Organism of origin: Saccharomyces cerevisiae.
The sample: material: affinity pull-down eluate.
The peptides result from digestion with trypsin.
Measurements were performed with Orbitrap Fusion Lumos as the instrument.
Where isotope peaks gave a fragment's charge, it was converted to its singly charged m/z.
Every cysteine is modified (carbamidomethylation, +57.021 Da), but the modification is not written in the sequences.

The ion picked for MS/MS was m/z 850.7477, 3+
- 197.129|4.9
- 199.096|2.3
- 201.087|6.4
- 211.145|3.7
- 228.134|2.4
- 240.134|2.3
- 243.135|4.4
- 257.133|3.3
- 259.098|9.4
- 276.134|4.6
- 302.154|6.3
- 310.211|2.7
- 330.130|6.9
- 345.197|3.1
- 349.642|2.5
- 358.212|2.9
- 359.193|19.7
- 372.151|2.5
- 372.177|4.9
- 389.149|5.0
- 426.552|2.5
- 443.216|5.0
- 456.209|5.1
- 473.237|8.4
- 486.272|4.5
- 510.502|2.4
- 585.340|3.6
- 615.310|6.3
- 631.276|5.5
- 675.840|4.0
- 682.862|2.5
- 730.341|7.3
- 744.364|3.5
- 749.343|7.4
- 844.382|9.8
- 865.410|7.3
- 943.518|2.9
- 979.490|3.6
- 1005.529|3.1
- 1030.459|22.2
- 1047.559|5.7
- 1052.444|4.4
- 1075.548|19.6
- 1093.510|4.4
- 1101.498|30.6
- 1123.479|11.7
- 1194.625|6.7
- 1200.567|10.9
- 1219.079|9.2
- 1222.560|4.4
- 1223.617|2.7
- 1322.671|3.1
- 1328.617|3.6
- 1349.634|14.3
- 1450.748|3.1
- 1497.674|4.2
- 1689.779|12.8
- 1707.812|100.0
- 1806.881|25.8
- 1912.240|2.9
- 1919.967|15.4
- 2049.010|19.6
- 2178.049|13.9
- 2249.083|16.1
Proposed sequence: unknown
Measured neutral mass: 2549.221 Da